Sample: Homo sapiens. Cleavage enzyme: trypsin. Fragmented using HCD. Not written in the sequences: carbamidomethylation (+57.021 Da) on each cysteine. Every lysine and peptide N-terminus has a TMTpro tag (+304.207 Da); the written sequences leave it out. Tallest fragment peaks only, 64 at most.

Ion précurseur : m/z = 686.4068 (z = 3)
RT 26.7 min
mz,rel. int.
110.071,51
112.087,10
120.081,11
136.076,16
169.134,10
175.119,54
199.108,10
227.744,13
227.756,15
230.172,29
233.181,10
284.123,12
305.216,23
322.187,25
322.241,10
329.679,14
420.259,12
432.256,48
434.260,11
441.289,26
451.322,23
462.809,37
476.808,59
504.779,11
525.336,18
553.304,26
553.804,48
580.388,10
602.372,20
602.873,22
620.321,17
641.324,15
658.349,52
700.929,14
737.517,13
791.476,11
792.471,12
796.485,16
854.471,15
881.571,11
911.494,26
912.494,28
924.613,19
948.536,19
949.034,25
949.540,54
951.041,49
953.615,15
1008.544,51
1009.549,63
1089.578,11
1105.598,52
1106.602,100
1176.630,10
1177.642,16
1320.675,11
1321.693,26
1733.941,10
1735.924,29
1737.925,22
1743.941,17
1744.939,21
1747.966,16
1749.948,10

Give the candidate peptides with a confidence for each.
KGSAPPGPVPEGSIR 99%

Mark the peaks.
112.087 -> immonium R-17, 175.119 -> y1, 284.123 -> internal-PEG, 305.216 -> intact tag, 329.679 -> y6^2, 432.256 -> y4, 441.289 -> b3^2, 476.808 -> b4^2, 504.779 -> y10^2, 525.336 -> b5^2, 553.304 -> y11^2, 602.372 -> b7^2, 602.873 -> b7^2 iso1, 641.324 -> y6-17, 658.349 -> y6, 737.517 -> b1, 854.471 -> y8, 881.571 -> b3, 911.494 -> y9, 912.494 -> y9 iso1, 1008.544 -> y10, 1009.549 -> y10 iso1, 1105.598 -> y11, 1176.630 -> y12, 1320.675 -> y14

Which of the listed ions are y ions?
y1, y4, y6, y8, y9, y10, y11, y12 and y14.

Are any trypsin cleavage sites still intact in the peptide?
1 altogether: after K1.